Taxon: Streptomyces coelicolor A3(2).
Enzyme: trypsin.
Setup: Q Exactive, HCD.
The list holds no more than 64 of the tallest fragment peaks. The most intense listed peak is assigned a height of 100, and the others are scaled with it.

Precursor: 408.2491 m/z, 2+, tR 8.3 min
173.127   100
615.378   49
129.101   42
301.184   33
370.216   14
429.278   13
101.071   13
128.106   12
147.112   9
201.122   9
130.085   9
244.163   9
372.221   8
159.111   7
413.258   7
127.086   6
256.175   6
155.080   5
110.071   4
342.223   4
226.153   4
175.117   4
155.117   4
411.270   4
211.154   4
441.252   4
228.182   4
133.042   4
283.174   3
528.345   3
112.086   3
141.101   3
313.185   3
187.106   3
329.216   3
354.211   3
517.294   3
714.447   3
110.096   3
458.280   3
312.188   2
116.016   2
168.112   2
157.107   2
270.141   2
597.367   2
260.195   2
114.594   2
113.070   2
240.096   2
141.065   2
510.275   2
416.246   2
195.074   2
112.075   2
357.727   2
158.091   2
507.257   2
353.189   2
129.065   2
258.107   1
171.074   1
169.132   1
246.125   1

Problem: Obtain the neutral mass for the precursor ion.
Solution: Applying (m/z − 1.00728) × 2 yields 814.484 Da.

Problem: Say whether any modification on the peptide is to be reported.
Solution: None to report.

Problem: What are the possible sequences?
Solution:
1. TVSVKGPK 0.99

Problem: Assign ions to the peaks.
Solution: internal GP-CO (127.09); y1-H2O (129.10); y1-NH3 (130.09); y1 (147.11); internal GP (155.08); internal VS-CO (159.11); a2 (173.13); internal VS (187.11); b2 (201.12); y2-H2O (226.15); y2 (244.16); b3-H2O (270.14); y3-H2O (283.17); y3 (301.18); y7 2+ (357.73); internal SVKG (372.22); y4-H2O (411.27); y4 (429.28); y5 (528.35); y6-H2O (597.37); y6 (615.38); y7 (714.45)

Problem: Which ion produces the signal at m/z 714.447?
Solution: The peak at m/z 714.447 is y7: the last 7 residues (VSVKGPK), charge 1+.

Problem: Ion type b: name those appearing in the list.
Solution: b2.

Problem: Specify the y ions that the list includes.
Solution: y1, y2, y3, y4, y5, y6 and y7.

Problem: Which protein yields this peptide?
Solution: Large ribosomal subunit protein uL6 (rplF, P46786), residues 23 to 30.